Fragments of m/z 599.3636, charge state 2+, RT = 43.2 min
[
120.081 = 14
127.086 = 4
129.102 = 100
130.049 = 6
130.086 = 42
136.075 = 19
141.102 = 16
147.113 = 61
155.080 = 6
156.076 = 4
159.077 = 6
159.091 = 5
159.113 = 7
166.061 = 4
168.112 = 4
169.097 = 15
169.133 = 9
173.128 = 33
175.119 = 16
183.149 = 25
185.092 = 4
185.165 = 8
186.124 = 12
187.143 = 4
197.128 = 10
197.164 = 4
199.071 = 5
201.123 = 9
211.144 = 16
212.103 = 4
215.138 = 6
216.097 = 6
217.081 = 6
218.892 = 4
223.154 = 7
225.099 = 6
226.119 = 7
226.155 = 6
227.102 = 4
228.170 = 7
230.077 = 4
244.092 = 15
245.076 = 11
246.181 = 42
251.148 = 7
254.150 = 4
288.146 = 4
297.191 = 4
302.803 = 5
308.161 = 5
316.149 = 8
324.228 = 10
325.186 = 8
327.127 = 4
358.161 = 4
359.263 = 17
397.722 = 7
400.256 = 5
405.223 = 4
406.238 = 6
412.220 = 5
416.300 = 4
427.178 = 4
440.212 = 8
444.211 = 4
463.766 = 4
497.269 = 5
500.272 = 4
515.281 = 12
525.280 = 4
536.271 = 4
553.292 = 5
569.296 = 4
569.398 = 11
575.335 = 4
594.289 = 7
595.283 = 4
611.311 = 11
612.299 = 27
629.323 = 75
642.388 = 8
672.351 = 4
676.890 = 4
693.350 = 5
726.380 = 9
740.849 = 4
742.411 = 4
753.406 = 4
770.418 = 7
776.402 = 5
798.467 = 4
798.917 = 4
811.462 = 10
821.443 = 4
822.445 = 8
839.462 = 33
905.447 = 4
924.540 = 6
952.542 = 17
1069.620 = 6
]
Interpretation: KGTLDNPIIVK
Confidence: secure, 99%
Runners-up: n/a
PTMs: none
Monoisotopic mass: 1196.7129 Da
Explained intensity: 54%
Cleavages seen: 9 of 10
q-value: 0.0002
Precursor neutral mass: 1196.713 Da
Order not shown by the fragments: T3-L4
Annotated peaks: y1 = 147.113; y2 = 246.181; y3 = 359.263; y5 = 569.398; y7 = 798.467; y10 = 1069.620; b2 = 186.124; b4 = 400.256; b5 = 515.281; b6 = 629.323; b7 = 726.380; b8 = 839.462; b9 = 952.542; y1-H2O = 129.102; y1-NH3 = 130.086; y2-H2O = 228.170; b2-H2O = 168.112; b2-NH3 = 169.097; b5-H2O = 497.269; b6-H2O = 611.311; b6-NH3 = 612.299; b8-H2O = 821.443; b8-NH3 = 822.445; a8 = 811.462; internal-PII = 324.228; internal-NPI = 325.186; internal-DNP = 327.127; internal-LDNP = 440.212; internal-TLDN = 444.211

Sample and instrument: Sample details: material: conidial surface peptides (trypsin shaving); medium: potato dextrose agar. The digest was prepared with trypsin. The instrument was Q Exactive HF.